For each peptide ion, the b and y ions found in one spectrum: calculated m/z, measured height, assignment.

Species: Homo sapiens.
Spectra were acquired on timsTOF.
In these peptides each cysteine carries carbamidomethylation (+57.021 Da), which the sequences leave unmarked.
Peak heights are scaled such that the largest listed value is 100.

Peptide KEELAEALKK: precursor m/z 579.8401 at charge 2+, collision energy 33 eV
275.208(62%)(y2) 387.187(22%)(b3) 388.292(38%)(y3) 459.329(52%)(y4) 500.271(32%)(b4)
571.309(56%)(b5) 588.372(31%)(y5) 659.409(91%)(y6) 700.351(91%)(b6) 771.388(58%)(b7)
772.493(37%)(y7) 884.472(81%)(b8) 901.535(100%)(y8) 1012.567(16%)(b9) 1030.578(81%)(y9)

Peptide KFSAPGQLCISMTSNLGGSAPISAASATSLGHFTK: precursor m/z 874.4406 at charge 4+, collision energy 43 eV
276.171(13%)(b2) 395.229(22%)(y3) 434.240(100%)(b4) 481.259(47%)(y9^2) 532.288(6%)(y4)
589.309(20%)(y5) 595.812(41%)(y12^2) 639.328(72%)(y13^2) 711.349(36%)(b13^2) 716.373(34%)(b7)
744.396(54%)(y15^2) 789.425(69%)(y7) 829.457(56%)(b8) 851.942(63%)(y18^2) 868.429(45%)(b16^2)
880.452(59%)(y19^2) 890.473(79%)(y8) 936.994(64%)(y20^2) 961.510(33%)(y9) 989.487(36%)(b9)
1048.542(38%)(y10) 1102.571(20%)(b10) 1119.579(17%)(y11) 1188.588(47%)(b24^2) 1190.616(7%)(y12)
1197.092(49%)(y25^2) 1277.648(43%)(y13) 1320.644(24%)(b12)

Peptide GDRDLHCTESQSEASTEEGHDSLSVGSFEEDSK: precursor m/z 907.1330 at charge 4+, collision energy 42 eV
234.145(75%)(y2) 349.172(85%)(y3) 444.184(34%)(b4) 542.727(40%)(b9^2) 650.273(70%)(b11^2)
694.327(40%)(b6) 754.325(42%)(y6) 758.310(100%)(b13^2) 793.829(65%)(b14^2) 837.345(84%)(b15^2)
854.357(45%)(b7) 898.379(96%)(y8) 997.447(44%)(y9) 1016.911(95%)(b18^2) 1084.448(50%)(b9)
1084.479(30%)(y10) 1163.993(40%)(y22^2) 1271.539(72%)(y24^2)

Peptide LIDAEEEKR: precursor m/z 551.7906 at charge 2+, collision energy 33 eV
303.214(28%)(y2) 342.202(29%)(b3) 432.257(24%)(y3) 561.299(17%)(y4) 690.342(59%)(y5)
761.379(100%)(y6) 876.406(97%)(y7) 989.490(23%)(y8)

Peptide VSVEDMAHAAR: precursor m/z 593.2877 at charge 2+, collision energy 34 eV
317.193(40%)(y3) 415.219(40%)(b4) 454.252(61%)(y4) 525.289(59%)(y5) 530.246(28%)(b5)
656.330(44%)(y6) 661.286(100%)(b6) 732.323(39%)(b7) 771.357(30%)(y7) 900.399(49%)(y8)
999.468(13%)(y9) 1086.500(13%)(y10)

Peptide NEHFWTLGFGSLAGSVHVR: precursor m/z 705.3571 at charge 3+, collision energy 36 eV
363.206(86%)(y7^2) 381.152(47%)(b3) 510.315(38%)(y4) 528.220(81%)(b4) 593.820(82%)(y12^2)
597.347(24%)(y5) 654.368(42%)(y6) 714.299(36%)(b5) 725.405(100%)(y7) 815.347(71%)(b6)
838.489(69%)(y8) 925.521(43%)(y9) 928.431(8%)(b7) 985.453(45%)(b8) 1276.575(58%)(b11)

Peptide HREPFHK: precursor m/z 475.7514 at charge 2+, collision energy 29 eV
284.172(95%)(y2) 294.167(85%)(b2) 423.210(100%)(b3) 520.263(49%)(b4) 528.293(44%)(y4)
657.336(46%)(y5) 667.331(82%)(b5) 804.390(82%)(b6) 813.437(40%)(y6)

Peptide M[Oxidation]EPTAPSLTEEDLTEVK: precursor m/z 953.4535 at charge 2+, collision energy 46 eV
476.271(48%)(y4) 589.356(95%)(y5) 833.425(64%)(y7) 944.439(100%)(b9) 1263.631(36%)(y11)
1317.552(21%)(b12)

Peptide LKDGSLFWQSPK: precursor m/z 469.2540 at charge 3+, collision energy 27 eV
331.198(64%)(y3) 357.213(60%)(b3) 501.267(70%)(b5) 614.351(69%)(b6) 645.336(42%)(y5)
761.419(100%)(b7) 792.404(68%)(y6) 947.499(66%)(b8)

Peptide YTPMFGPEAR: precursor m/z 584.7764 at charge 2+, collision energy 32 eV
246.156(33%)(y2) 362.171(29%)(b3) 472.251(43%)(y4) 493.212(16%)(b4) 529.273(96%)(y5)
676.341(100%)(y6) 807.382(27%)(y7) 904.435(71%)(y8)